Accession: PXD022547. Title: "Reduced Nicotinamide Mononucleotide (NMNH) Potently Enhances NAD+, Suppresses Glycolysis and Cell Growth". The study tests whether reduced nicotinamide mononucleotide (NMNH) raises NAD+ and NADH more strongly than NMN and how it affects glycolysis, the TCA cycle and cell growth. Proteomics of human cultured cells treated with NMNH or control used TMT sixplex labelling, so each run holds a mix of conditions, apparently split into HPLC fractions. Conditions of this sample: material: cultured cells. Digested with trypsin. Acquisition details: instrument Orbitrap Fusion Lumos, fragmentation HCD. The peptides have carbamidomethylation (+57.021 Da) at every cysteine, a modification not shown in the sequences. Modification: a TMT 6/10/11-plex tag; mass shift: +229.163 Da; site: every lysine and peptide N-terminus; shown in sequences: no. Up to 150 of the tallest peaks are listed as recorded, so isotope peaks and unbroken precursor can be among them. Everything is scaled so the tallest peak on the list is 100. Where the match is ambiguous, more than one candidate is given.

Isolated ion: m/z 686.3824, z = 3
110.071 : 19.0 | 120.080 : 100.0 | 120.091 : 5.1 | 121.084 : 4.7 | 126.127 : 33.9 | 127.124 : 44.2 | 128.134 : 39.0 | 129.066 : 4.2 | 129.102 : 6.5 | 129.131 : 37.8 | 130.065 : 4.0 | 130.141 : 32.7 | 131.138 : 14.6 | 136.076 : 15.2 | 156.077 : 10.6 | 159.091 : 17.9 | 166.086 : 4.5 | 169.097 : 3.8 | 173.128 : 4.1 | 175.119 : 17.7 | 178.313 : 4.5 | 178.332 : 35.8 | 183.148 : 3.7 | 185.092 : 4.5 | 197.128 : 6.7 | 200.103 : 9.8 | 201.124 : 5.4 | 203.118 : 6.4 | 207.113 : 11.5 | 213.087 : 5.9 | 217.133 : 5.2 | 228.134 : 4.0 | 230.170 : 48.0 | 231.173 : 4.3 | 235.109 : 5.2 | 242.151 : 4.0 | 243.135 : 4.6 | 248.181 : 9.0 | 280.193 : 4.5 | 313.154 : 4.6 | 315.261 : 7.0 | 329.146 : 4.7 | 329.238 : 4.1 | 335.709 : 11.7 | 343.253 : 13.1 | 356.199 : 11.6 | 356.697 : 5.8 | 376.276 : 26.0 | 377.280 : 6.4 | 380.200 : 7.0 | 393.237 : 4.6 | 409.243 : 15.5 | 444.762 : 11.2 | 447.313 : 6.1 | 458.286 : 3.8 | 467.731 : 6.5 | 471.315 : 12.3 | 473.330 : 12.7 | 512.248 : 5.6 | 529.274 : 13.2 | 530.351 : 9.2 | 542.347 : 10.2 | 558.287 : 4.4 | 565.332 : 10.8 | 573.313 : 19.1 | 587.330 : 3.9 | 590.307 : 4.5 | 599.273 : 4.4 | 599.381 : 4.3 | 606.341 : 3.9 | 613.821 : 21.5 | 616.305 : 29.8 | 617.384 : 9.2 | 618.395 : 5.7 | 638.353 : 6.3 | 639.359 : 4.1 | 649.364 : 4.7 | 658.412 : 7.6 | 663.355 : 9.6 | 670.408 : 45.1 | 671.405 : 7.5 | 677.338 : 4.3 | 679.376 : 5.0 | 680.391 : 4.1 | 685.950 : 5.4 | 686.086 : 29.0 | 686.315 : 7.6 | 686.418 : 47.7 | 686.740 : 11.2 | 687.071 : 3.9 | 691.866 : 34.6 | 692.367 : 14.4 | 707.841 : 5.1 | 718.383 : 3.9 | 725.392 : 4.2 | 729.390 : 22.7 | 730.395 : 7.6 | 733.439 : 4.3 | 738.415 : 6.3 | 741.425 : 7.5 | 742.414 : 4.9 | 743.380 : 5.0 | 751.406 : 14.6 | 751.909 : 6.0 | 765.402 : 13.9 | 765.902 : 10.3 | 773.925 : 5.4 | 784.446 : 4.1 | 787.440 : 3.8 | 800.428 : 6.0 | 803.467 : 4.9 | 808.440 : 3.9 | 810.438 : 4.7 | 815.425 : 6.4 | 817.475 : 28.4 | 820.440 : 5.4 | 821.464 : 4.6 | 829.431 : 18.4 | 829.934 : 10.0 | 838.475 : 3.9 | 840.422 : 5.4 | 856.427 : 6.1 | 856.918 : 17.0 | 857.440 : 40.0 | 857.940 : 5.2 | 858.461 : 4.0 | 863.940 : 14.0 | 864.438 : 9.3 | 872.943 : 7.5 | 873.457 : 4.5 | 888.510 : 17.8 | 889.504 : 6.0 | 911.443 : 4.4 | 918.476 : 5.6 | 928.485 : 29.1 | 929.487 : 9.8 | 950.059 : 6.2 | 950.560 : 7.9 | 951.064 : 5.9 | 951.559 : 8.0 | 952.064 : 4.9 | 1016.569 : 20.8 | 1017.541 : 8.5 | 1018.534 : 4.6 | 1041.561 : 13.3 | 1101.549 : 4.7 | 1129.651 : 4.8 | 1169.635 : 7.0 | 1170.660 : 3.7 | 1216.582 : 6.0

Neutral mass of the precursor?
Computed: 2056.125 Da. Method: (m/z − 1.00728) × 3.

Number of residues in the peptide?
Residues: 16.

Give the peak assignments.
{"175.119": "y1", "529.274": "y4", "616.305": "y5", "729.390": "y6", "857.440": "y7", "928.485": "y8", "1041.561": "y9", "1169.635": "y10", "343.253": "b1", "471.315": "b2", "542.347": "b3", "670.408": "b4", "817.475": "b5", "888.510": "b6", "1016.569": "b7", "1129.651": "b8", "512.248": "y4-NH3", "599.273": "y5-NH3", "356.199": "y6-H2O++", "840.422": "y7-NH3", "911.443": "y8-NH3", "315.261": "a1", "680.391": "parent-H2O+++", "120.080": "immonium F", "230.170": "tag ion", "126.127": "reporter ion", "127.124": "reporter ion", "128.134": "reporter ion", "129.131": "reporter ion", "130.141": "reporter ion", "131.138": "reporter ion", "121.084": "immonium F M+1", "231.173": "tag ion M+1", "356.697": "y6-H2O++ M+1", "671.405": "b4 M+1", "730.395": "y6 M+1", "929.487": "y8 M+1"}

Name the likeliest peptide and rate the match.
  IQAQFAQLAQLSPQER [confident]

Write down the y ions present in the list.
y1, y4, y5, y6, y7, y8, y9 and y10.

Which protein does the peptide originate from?
Signal transducer and activator of transcription 5A (STAT5A, P42229), residues 182 to 197.

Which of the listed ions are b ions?
b1, b2, b3, b4, b5, b6, b7 and b8.

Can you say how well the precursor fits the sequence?
Compared with the calculated m/z (686.3829), the error amounts to -0.7 ppm.